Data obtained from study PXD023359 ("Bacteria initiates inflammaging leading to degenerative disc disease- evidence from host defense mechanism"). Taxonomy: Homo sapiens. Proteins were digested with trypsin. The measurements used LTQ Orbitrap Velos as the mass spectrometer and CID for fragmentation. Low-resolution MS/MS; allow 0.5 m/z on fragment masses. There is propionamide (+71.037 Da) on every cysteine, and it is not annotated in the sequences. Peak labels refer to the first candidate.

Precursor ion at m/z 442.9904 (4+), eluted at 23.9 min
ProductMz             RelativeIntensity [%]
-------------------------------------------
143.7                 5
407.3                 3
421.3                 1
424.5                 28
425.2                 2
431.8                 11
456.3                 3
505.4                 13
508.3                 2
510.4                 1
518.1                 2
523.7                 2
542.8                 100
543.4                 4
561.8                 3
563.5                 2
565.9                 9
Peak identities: no ion series assigned
Suggested sequence: not identified
Measured neutral mass: 1767.932 Da